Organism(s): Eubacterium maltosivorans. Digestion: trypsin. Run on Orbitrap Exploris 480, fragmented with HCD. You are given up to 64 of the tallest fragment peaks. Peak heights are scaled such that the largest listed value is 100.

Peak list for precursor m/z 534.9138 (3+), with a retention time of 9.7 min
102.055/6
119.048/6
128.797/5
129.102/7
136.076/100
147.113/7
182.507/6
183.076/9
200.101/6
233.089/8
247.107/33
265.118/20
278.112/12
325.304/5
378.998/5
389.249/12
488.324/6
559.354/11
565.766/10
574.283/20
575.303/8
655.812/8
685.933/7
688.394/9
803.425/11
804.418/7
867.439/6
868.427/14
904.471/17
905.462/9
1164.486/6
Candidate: EYYNETDEAVNKK
Certainty: 0.99
Other candidates: none close
Mods: none; Monoisotopic mass: 1601.7209 Da; Cleavages seen: 9 of 12; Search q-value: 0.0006; Protein: Triosephosphate isomerase (tpiA, A0A4P9CB37); Position in protein: 100-112
Peak identities: 102.055 [a(1)], 129.102 [y(1)-H2O], 136.076 [imm(Y)], 147.113 [y(1)], 265.118 [a(2)], 278.112 [int. YN], 389.249 [y(3)], 488.324 [y(4)], 559.354 [y(5)], 565.766 [y(10)-NH3++], 574.283 [y(10)++], 655.812 [y(11)++], 688.394 [y(6)], 803.425 [y(7)], 904.471 [y(8)]